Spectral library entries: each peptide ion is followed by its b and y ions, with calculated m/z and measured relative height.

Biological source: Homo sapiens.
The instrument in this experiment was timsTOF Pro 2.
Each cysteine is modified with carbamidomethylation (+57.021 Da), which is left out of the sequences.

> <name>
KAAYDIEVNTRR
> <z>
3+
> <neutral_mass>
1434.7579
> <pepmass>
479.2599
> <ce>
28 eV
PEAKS
[273.659,36] "y4(2+)"
[323.193,66] "y5(2+)"
[387.714,19] "y6(2+)"
[432.268,8] "y3"
[444.257,63] "y7(2+)"
[501.770,50] "y8(2+)"
[583.302,53] "y9(2+)"
[618.820,100] "y10(2+)"
[645.379,40] "y5"
[654.339,85] "y11(2+)"
[774.422,8] "y6"
[887.506,23] "y7"
[1002.533,20] "y8"
END

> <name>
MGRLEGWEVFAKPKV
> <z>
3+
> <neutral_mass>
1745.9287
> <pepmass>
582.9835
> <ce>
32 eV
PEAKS
[343.234,49] "y3"
[345.170,100] "b3"
[345.221,51] "y6(2+)"
[458.254,40] "b4"
[471.329,17] "y4"
[542.366,28] "y5"
[644.318,44] "b6"
[689.434,11] "y6"
[830.398,62] "b7"
[959.440,49] "b8"
[1058.509,28] "b9"
[1276.614,25] "b11"
END

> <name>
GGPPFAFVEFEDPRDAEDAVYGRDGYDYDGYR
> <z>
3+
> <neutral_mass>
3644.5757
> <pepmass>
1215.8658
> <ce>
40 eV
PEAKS
[395.204,48] "y3"
[674.330,30] "b7"
[799.847,25] "y13(2+)"
[835.366,100] "y14(2+)"
[992.919,23] "y17(2+)"
[1177.009,25] "y20(2+)"
[1293.579,64] "b12"
END

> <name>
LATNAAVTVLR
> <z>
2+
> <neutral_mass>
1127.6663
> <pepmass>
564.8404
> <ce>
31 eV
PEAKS
[288.203,36] "y2"
[387.271,24] "y3"
[471.256,21] "b5"
[488.319,81] "y4"
[542.293,12] "b6"
[587.388,43] "y5"
[658.425,100] "y6"
[729.462,53] "y7"
[843.505,32] "y8"
[944.552,18] "y9"
[1015.589,11] "y10"
END

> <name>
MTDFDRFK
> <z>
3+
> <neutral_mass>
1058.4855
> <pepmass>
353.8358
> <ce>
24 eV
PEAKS
[348.122,41] "b3"
[356.692,19] "y5(2+)"
[450.282,19] "y3"
[565.309,100] "y4"
[712.378,40] "y5"
[827.405,38] "y6"
END

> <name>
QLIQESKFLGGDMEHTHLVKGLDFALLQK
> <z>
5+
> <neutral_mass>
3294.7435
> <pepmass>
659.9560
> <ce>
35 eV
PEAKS
[275.171,67] "y2"
[355.234,62] "b3"
[388.255,62] "y3"
[414.235,12] "b7(2+)"
[501.340,36] "y4"
[572.377,53] "y5"
[601.332,56] "b11(2+)"
[612.335,28] "b5"
[719.445,27] "y6"
[741.446,100] "y13(2+)"
[834.472,47] "y7"
[947.556,29] "y8"
[1004.578,42] "y9"
[1105.075,26] "y20(2+)"
[1132.672,12] "y10"
[1316.684,53] "b12"
END